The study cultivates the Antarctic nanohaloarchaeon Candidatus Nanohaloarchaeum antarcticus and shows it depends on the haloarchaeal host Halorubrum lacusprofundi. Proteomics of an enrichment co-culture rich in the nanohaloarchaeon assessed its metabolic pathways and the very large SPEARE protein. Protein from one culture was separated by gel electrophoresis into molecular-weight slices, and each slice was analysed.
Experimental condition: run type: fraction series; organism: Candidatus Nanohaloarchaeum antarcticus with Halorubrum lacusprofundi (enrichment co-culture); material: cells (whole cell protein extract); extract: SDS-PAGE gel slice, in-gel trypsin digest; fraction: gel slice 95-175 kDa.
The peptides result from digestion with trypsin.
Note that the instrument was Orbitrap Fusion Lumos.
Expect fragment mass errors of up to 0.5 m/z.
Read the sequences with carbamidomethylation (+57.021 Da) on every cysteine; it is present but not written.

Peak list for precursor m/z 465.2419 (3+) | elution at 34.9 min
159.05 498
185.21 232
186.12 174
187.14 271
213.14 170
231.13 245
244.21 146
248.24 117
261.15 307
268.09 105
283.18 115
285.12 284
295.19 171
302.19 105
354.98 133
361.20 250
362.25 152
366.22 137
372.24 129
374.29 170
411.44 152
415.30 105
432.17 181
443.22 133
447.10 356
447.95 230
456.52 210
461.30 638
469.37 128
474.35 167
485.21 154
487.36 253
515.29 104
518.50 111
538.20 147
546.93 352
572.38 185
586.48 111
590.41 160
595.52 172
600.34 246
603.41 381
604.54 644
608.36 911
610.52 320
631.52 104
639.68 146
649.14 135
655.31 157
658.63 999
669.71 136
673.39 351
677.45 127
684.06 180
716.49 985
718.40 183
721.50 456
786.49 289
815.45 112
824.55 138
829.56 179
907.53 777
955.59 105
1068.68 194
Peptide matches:
* DADGKWLFSLNK: high, 99%
PTMs: none
Calculated monoisotopic mass: 1392.7038 Da
Intensity explained: 39%
Bonds covered: 9 of 11
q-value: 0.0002
Observed mass: 1392.704 Da
Residues the ladder does not order: D1-A2, N11-K12
Fragment annotation: 261.15 is y2 +NK; 374.29 is y3 +L; 461.30 is y4 +S; 608.36 is y5 +F; 721.50 is y6 +L; 361.20 is y6^2; 907.53 is y7 +W; 518.50 is y8^2 +K; 546.93 is y9^2 +G; 604.54 is y10^2 +D; 187.14 is b2 +DA; 302.19 is b3 +D; 487.36 is b5 +GK; 673.39 is b6 +W; 786.49 is b7 +L; 590.41 is y5-H2O; 655.31 is b6-H2O; 244.21 is y2-NH3 or b5^2